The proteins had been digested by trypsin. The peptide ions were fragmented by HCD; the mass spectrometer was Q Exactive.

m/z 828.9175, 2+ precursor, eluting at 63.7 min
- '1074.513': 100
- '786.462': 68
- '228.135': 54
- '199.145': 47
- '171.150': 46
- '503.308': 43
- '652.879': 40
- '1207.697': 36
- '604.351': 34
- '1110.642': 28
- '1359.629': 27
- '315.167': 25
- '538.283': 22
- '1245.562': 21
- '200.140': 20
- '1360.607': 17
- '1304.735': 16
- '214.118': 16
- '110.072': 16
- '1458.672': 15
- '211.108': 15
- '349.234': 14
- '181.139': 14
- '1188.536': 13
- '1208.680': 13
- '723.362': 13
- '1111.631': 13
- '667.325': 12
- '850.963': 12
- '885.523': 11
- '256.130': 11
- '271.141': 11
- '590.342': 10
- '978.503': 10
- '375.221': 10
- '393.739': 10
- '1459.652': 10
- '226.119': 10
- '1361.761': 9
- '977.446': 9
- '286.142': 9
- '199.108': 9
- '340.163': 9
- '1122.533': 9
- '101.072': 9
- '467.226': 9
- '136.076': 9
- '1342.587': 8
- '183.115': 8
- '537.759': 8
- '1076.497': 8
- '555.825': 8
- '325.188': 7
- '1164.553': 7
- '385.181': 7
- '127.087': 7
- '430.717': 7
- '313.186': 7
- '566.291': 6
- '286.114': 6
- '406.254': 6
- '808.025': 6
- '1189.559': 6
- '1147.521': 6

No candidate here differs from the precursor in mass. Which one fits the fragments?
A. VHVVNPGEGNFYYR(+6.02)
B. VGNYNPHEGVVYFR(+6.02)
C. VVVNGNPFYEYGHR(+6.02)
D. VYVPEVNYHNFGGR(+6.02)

C - VVVNGNPFYEYGHR(+6.02). b and y ions matched to peaks: 1 for A, 3 for B, 12 for C and 1 for D.

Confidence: 0.99
Interpreted peaks:
- y8, 1074.513
- b2, 199.145
- a2, 171.150
- y11, 1359.629
- y4, 538.283
- y10, 1245.562
- imm(H), 110.072
- y12, 1458.672
- y1, 181.139
- y9, 1188.536
- y5, 667.325
- internal VNG, 271.141
- y3, 375.221
- b13-NH3, 1459.652
- y7, 977.446
- imm(Y), 136.076
- y11-NH3, 1342.587
- y8++, 537.759
- internal VNGN, 385.181
- internal VVN, 313.186
- b6-NH3, 566.291
- internal NGN, 286.114